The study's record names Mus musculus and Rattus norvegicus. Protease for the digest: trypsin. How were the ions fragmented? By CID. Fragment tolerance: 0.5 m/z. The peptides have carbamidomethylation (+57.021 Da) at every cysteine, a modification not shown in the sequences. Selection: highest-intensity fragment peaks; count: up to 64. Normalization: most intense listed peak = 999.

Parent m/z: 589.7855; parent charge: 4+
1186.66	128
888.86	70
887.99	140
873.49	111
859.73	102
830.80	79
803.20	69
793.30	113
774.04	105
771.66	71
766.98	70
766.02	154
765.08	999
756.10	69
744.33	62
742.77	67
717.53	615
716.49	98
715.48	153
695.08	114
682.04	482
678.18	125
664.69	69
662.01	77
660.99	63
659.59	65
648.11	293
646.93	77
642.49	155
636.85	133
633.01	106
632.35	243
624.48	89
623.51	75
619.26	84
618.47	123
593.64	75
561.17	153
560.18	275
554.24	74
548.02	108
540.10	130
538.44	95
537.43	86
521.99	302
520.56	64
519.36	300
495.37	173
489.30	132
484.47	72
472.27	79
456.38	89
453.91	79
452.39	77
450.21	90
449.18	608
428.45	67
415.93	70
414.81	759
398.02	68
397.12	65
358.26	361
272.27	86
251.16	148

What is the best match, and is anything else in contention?
(-17.03)-QVFKEEEEAIKVDLHEGCGR, 0.99

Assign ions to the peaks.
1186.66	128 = b10
888.86	70 = n/a
887.99	140 = n/a
873.49	111 = b7
859.73	102 = n/a
830.80	79 = n/a
803.20	69 = n/a
793.30	113 = n/a
774.04	105 = n/a
771.66	71 = n/a
766.98	70 = n/a
766.02	154 = n/a
765.08	999 = b13++
756.10	69 = b13-H2O++
744.33	62 = b6
742.77	67 = y13++
717.53	615 = n/a
716.49	98 = n/a
715.48	153 = y6
695.08	114 = n/a
682.04	482 = n/a
678.18	125 = y12++
664.69	69 = n/a
662.01	77 = n/a
660.99	63 = n/a
659.59	65 = n/a
648.11	293 = n/a
646.93	77 = n/a
642.49	155 = y11++
636.85	133 = b16+++
633.01	106 = n/a
632.35	243 = n/a
624.48	89 = y16+++
623.51	75 = n/a
619.26	84 = n/a
618.47	123 = n/a
593.64	75 = n/a
561.17	153 = n/a
560.18	275 = n/a
554.24	74 = n/a
548.02	108 = n/a
540.10	130 = n/a
538.44	95 = y14+++
537.43	86 = b9++
521.99	302 = y9++
520.56	64 = n/a
519.36	300 = n/a
495.37	173 = y13+++
489.30	132 = n/a
484.47	72 = n/a
472.27	79 = n/a
456.38	89 = n/a
453.91	79 = n/a
452.39	77 = y12+++
450.21	90 = y4 isotope
449.18	608 = y4
428.45	67 = n/a
415.93	70 = n/a
414.81	759 = y7++
398.02	68 = n/a
397.12	65 = n/a
358.26	361 = b3
272.27	86 = n/a
251.16	148 = n/a

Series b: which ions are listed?
b3, b6, b7, b9, b10, b13 and b16.

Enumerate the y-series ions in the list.
y4, y6, y7, y9, y11, y12, y13, y14 and y16.

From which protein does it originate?
E3 ubiquitin-protein ligase MYCBP2 (Mycbp2, Q7TPH6, Mus musculus), residues 4372 to 4391 (other genes whose proteins hold it: 1).